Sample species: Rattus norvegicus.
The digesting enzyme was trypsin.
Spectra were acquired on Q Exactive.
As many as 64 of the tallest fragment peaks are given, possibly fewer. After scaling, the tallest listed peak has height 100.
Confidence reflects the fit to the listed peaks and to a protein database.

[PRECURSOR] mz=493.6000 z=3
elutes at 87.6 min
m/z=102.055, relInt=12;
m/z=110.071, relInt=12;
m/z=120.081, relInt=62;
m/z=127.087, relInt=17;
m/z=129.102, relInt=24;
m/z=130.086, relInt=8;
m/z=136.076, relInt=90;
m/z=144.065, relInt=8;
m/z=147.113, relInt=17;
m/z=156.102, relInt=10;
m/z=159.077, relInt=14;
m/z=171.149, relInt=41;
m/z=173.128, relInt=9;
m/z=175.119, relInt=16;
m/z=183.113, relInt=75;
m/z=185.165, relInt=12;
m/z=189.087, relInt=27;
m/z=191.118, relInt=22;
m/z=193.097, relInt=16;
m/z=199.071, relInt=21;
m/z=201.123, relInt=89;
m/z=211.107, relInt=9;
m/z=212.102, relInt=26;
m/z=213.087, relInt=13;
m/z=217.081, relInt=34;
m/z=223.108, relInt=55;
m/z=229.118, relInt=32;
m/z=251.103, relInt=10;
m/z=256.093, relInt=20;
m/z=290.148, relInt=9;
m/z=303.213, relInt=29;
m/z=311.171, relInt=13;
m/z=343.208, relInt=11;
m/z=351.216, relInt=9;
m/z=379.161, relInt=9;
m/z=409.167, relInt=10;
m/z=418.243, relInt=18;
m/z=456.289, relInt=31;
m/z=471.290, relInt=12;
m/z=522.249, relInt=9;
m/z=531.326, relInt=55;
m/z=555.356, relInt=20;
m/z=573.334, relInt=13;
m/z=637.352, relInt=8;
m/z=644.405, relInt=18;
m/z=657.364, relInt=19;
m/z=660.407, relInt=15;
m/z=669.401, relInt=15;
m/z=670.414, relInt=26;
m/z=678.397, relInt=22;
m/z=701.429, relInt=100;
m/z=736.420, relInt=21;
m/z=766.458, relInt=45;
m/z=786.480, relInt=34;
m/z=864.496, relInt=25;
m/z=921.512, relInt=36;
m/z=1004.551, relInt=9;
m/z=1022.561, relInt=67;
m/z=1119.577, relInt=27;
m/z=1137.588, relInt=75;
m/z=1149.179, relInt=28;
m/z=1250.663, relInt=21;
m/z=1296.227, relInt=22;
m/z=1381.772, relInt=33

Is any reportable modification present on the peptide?
The answer is no.

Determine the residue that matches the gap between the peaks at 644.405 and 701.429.
Peak-to-peak difference 57.024; matches glycine (G), residue mass 57.021.

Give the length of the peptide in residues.
Residue count: 13.

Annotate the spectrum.
y1 +K	147.11
y2 +R	303.21
y3 +D	418.24
y4 +L	531.33
y5 +I	644.41
y6 +G	701.43
y6(2+)	351.22
y7 +Y	864.50
y8 +G	921.51
y9 +T	1022.56
y10 +D	1137.59
y11 +I	1250.66
b2 +EV	229.12
y1-18	129.10
y1-17	130.09
y9-18	1004.55
y10-18	1119.58
b2-18	211.11
a1	102.06
a2	201.12
int. TG	159.08
int. DT-28	189.09
int. DT-18	199.07
int. DT	217.08
int. TGYG	379.16
immonium Y	136.08

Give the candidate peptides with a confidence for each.
EVIDTGYGILDRK
Assignment confidence: 99%

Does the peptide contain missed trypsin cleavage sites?
1: after R12.

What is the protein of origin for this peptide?
Protein canopy homolog 3 (Cnpy3, G3V828), residues 155 to 167 (other genes whose proteins hold it: 1).